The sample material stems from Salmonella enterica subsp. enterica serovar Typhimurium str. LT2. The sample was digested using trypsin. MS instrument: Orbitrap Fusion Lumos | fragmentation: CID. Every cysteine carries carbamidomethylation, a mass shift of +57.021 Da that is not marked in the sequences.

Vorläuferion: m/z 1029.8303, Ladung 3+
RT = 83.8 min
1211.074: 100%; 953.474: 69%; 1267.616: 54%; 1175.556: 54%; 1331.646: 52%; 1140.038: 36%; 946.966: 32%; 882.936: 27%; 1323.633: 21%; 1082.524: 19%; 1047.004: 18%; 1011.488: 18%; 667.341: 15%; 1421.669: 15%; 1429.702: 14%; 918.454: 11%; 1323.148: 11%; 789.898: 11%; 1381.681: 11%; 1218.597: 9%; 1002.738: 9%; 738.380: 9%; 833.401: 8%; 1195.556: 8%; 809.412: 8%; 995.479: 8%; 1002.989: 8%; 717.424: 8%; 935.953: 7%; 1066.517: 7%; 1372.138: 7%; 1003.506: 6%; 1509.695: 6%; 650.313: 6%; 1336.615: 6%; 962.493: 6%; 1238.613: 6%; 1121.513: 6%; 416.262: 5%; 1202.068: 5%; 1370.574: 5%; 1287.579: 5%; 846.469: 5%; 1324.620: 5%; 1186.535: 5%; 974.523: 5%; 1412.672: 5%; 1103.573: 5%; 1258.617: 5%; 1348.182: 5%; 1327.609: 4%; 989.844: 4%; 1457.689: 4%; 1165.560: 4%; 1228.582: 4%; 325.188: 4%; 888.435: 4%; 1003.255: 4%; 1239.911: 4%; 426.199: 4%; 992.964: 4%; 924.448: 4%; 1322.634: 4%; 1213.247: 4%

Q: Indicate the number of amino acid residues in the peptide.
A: It has 29 residues.

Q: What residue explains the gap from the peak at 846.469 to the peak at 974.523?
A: Gap: 128.054 | Match: glutamine (Q) | Residue mass: 128.059

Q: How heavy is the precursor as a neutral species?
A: The calculation (m/z − 1.00728) × 3 returns 3086.469 Da.

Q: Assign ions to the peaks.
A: 416.262 y4, 717.424 y7, 846.469 y8, 974.523 y9, 1103.573 y10, 1218.597 y11, 789.898 y14^2+, 882.936 y15^2+, 918.454 y16^2+, 946.966 y17^2+, 1011.488 y18^2+, 1047.004 y19^2+, 1082.524 y20^2+, 1140.038 y21^2+, 1175.556 y22^2+, 1211.074 y23^2+, 1267.616 y24^2+, 1331.646 y25^2+, 1429.702 y27^2+, 953.474 y27^3+, 426.199 b4, 667.341 b6, 738.380 b7, 809.412 b8, 924.448 b9, 995.479 b10, 1066.517 b11, 1195.556 b12, 1509.695 b15, 833.401 b16^2+, 992.964 b19^2+, 1121.513 b21^2+, 1336.615 b25^2+, 1372.138 b26^2+, 1421.669 b27^2+, 1202.068 y23-H2O^2+, 1258.617 y24-H2O^2+, 1322.634 y25-H2O^2+, 650.313 b6-NH3, 1327.609 b25-H2O^2+, 1412.672 b27-H2O^2+, 325.188 PVQ internal

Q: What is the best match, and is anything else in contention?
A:
  DNPVQIAADAAEGAWRGFDEQETTVAVAR: high, 99%